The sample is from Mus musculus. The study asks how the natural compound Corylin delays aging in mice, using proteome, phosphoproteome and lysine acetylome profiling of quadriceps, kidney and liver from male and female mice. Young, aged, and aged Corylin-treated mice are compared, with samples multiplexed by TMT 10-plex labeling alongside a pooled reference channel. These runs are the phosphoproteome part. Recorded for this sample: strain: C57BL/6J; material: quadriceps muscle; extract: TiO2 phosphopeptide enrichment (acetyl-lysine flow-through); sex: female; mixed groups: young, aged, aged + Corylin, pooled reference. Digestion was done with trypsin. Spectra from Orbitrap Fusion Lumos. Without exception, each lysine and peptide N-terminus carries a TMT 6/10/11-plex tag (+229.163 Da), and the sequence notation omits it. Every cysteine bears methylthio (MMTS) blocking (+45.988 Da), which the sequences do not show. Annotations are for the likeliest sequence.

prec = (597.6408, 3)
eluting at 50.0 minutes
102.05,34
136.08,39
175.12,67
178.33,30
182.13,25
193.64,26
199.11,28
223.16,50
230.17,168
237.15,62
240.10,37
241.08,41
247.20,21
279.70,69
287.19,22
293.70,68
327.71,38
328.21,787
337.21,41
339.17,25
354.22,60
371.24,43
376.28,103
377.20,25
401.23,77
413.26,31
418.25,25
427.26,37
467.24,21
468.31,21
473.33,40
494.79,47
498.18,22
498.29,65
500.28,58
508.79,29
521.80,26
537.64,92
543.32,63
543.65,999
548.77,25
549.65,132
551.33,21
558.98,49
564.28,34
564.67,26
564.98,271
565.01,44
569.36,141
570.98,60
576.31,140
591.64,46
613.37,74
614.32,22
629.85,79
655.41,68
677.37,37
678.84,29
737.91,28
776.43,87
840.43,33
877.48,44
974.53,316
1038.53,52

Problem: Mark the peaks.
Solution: 175.12 = y1, 564.28 = y4, 677.37 = y5, 840.43 = y6, 1038.53 = y8, 193.64 = b1++, 237.15 = b2++, 293.70 = b3++, 377.20 = b4++, 614.32 = b8++, 678.84 = b9++, 371.24 = y3-CH4SO, 500.28 = y4-CH4SO, 613.37 = y5-CH4SO, 776.43 = y6-CH4SO, 877.48 = y7-CH4SO, 974.53 = y8-CH4SO, 569.36 = b3-NH3, 655.41 = b4-H3PO4, 328.21 = b4-H3PO4++, 427.26 = b6-H3PO4++, 467.24 = b6-H2O++, 508.79 = b7-H3PO4++, 548.77 = b7-H2O++, 629.85 = b9-H3PO4++, 564.98 = precursor-H3PO4+++, 576.31 = precursor-CH4SO+++, 591.64 = precursor-H2O+++, 102.05 = Imm-E, 136.08 = Imm-Y, 230.17 = intact tag

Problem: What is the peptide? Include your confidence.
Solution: RSLS(+79.97)PTYIELM(+15.99)R
Confidence in the match: confident, 99%
Other possibilities: none found

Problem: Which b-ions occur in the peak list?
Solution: b1, b2, b3, b4, b8 and b9.

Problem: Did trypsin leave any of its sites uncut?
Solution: 1 skipped, after R1.